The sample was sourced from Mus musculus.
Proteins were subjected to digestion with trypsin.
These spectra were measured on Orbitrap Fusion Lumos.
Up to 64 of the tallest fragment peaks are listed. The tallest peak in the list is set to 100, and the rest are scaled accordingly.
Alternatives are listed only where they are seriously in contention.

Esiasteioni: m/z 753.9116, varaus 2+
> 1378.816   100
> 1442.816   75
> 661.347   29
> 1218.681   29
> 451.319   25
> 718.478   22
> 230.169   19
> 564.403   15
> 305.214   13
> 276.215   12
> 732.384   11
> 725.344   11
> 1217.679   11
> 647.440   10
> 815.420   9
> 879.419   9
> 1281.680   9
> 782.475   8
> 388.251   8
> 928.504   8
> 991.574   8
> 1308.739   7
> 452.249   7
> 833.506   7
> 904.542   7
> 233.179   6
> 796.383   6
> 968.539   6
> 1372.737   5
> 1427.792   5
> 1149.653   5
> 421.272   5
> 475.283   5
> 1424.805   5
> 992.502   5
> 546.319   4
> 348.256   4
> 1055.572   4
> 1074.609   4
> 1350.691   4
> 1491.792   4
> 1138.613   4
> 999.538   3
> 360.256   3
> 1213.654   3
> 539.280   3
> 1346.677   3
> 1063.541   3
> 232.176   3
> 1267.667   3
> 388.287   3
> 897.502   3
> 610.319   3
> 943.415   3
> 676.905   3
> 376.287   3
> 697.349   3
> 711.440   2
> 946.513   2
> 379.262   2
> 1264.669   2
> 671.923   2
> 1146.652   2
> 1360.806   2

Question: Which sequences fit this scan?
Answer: (+304.21)-M(+15.99)SADAM(+15.99)LK(+304.21)
ID confidence: 99%

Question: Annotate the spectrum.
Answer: 451.319 is y1 | 564.403 is y2 | 711.440 is y3 | 782.475 is y4 | 897.502 is y5 | 968.539 is y6 | 1055.572 is y7 | 452.249 is b1 | 539.280 is b2 | 610.319 is b3 | 725.344 is b4 | 796.383 is b5 | 943.415 is b6 | 647.440 is y3-CH4SO | 718.478 is y4-CH4SO | 833.506 is y5-CH4SO | 904.542 is y6-CH4SO | 991.574 is y7-CH4SO | 475.283 is b2-CH4SO | 546.319 is b3-CH4SO | 661.347 is b4-CH4SO | 732.384 is b5-CH4SO | 879.419 is b6-CH4SO | 992.502 is b7-CH4SO | 697.349 is a4 | 305.214 is whole tag

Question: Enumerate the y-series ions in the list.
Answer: y1, y2, y3, y4, y5, y6 and y7.

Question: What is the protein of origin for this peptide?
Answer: Troponin I, fast skeletal muscle (Tnni2, P13412), residues 117 to 124.

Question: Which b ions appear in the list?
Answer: b1, b2, b3, b4, b5 and b6.